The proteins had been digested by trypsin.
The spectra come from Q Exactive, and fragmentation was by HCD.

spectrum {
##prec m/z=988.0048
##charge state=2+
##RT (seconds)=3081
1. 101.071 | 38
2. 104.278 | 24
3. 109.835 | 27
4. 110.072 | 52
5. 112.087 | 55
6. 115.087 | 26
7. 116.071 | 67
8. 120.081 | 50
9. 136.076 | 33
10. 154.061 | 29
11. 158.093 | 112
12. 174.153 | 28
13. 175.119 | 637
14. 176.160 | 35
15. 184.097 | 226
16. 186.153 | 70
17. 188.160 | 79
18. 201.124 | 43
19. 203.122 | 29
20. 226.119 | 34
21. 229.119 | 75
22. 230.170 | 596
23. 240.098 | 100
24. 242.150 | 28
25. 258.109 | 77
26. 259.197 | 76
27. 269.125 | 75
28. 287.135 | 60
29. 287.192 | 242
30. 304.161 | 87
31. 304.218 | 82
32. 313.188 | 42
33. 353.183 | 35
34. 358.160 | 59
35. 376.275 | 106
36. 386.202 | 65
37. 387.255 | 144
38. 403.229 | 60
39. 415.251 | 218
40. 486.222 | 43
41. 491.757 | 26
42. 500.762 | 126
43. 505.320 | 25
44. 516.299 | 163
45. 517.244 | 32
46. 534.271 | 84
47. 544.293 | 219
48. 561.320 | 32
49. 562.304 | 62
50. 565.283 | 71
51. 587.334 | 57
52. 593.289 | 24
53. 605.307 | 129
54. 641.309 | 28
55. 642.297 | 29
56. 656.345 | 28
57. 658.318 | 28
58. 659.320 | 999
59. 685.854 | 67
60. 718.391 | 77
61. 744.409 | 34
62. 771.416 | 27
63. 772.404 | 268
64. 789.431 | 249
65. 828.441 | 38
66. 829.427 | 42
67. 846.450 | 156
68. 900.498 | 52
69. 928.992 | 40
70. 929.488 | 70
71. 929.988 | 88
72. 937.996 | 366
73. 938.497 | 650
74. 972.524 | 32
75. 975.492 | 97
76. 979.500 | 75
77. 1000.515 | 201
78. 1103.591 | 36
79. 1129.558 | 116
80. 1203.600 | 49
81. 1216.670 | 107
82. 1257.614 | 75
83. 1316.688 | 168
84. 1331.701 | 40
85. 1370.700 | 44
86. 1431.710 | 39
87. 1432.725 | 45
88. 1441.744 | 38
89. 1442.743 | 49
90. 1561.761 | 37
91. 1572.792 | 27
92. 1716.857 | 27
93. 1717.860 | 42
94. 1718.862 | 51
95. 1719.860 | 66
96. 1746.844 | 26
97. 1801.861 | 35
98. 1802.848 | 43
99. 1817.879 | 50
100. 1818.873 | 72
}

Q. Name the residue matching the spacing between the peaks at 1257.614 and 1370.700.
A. The gap comes to 113.086. The residue that fits is leucine or isoleucine (L/I), residue mass 113.084.

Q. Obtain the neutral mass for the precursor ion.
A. In daltons, 1973.995, from (m/z − 1.00728) × 2.

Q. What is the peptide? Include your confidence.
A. [+229.1629]-GQEDLK[+100.0160]EQLAMVER
Probability: 0.90

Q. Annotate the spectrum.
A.
175.119 → y1
304.161 → y2
403.229 → y3
534.271 → y4
605.307 → y5
718.391 → y6
846.450 → y7
975.492 → y8
1203.600 → y9
1316.688 → y10
1431.710 → y11
287.192 → b1
415.251 → b2
544.293 → b3
659.320 → b4
772.404 → b5
1000.515 → b6
1129.558 → b7
565.283 → b7^2+
1257.614 → b8
1370.700 → b9
685.854 → b9^2+
1441.744 → b10
158.093 → y1-17
287.135 → y2-17
386.202 → y3-17
517.244 → y4-17
828.441 → y7-18
829.427 → y7-17
641.309 → b4-18
642.297 → b4-17
259.197 → a1
387.255 → a2
516.299 → a3
744.409 → a5
972.524 → a6
201.124 → internal-DL-28
229.119 → internal-DL
240.098 → internal-QE-18
242.150 → internal-QL
258.109 → internal-QE
313.188 → internal-QLA
358.160 → internal-K[+100.0160]E
486.222 → internal-K[+100.0160]EQ
101.071 → Q immonium
112.087 → R-17 immonium
230.170 → intact tag
1432.725 → y11 iso1
1442.743 → b10 iso1

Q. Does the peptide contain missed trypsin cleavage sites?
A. None were missed.

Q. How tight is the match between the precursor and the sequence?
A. The m/z calculates to 988.0038, so the error is +1.0 ppm.

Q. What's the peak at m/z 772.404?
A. m/z 772.404 represents b5, namely the first 5 residues (GQEDL), charge 1+.

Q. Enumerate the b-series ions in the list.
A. b1, b2, b3, b4, b5, b6, b7, b8, b9 and b10.